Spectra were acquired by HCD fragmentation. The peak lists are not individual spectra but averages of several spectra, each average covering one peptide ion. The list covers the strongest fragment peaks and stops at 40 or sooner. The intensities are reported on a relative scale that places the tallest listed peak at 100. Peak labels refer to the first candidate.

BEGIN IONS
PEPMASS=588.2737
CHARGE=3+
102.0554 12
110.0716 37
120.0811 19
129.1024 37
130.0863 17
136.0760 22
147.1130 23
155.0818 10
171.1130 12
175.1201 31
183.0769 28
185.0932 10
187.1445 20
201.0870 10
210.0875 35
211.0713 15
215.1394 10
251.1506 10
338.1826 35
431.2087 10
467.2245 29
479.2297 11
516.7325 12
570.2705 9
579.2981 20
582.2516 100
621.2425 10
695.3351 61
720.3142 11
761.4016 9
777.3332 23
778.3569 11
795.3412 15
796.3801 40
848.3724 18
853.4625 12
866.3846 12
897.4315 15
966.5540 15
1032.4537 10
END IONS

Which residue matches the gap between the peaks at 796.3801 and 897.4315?
A difference of 101.0514 is observed; it matches threonine (T), residue mass 101.0477.

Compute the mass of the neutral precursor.
With 1.00728 as the proton mass, (m/z − 1.00728) × 3 = 1761.799 Da.

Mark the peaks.
  175.1201 y1
  338.1826 y2
  467.2245 y3
  582.2516 y4
  695.3351 y5
  796.3801 y6
  897.4315 y7
  479.2297 b4
  795.3412 b7
  866.3846 b8
  211.0713 b2-H2O
  621.2425 b5-H2O
  720.3142 b6-H2O
  777.3332 b7-H2O
  848.3724 b8-H2O
  201.0870 a2
  187.1445 internal TL-CO
  215.1394 internal TL
  251.1506 internal LH
  431.2087 internal TTLD
  102.0554 imm E
  110.0716 imm H
  136.0760 imm Y

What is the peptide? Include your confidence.
(ac)-GELHC(cam)VGATTLDEYR [secure, 99%]

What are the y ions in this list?
y1, y2, y3, y4, y5, y6 and y7.